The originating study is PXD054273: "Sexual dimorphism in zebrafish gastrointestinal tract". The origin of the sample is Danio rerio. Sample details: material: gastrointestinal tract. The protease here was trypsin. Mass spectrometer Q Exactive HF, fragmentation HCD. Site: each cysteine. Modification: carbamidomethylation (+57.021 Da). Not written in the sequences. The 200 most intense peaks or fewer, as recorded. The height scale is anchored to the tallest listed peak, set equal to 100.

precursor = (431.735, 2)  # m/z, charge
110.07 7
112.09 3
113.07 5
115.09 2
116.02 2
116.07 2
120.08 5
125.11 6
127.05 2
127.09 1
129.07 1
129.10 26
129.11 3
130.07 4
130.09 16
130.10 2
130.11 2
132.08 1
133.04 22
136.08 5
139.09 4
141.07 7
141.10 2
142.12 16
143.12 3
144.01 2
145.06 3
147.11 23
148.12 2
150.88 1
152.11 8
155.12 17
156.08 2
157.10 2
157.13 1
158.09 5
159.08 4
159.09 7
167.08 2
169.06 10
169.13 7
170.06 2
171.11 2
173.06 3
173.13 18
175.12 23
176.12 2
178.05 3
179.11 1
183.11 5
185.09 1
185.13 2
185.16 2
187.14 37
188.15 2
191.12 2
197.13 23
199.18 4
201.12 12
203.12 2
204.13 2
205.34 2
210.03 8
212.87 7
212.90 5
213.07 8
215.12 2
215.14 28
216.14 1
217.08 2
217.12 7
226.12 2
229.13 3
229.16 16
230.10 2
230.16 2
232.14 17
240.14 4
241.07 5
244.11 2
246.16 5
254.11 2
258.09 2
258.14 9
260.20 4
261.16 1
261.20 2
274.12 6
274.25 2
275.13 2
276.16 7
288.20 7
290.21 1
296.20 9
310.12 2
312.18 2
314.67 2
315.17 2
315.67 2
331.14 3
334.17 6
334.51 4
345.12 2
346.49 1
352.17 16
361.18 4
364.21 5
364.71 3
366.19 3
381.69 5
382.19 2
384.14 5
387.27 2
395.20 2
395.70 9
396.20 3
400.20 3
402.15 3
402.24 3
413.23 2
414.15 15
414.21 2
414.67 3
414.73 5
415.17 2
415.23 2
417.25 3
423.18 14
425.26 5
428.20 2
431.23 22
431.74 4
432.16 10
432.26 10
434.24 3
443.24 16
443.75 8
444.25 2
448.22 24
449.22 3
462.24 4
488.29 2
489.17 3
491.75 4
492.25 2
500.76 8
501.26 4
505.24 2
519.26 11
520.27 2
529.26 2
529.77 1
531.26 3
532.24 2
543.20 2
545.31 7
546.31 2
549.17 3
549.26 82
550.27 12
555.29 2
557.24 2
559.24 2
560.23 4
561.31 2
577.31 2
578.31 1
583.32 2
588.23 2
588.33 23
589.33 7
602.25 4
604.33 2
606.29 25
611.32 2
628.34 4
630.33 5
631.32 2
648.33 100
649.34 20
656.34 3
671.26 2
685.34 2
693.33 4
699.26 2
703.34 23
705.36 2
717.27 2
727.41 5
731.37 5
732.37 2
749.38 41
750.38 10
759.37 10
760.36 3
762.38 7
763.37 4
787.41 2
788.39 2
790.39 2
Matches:
1) LTVTSEGR: 99%
PTMs: none
Chemical formula: C35H63N11O14
Calculated mass: 861.4556 Da
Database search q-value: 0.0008
From protein: Enteropeptidase (tmprss15, A0AB32TAA8)
Protein's organism: Danio rerio
Residues the ladder does not order: none
Assigned peaks:
y1: 175.12
y2: 232.14
y3: 361.18
y4: 448.22
y5: 549.26
y6: 648.33
y7: 749.38
b2: 215.14
y1-17: 158.09
y2-17: 215.12
y5-18: 531.26
y5-17: 532.24
y6-18: 630.33
y6-18(2+): 315.67
y7-18: 731.37
y7-18(2+): 366.19
b2-18: 197.13
b3-18: 296.20
a2: 187.14
immonium R-17: 112.09
immonium R: 129.11
y1 13C: 176.12
a2 13C: 188.15
b2 13C: 216.14
y4 13C: 449.22
y5 13C: 550.27
y6 13C: 649.34
y7-18 13C: 732.37
y7 13C: 750.38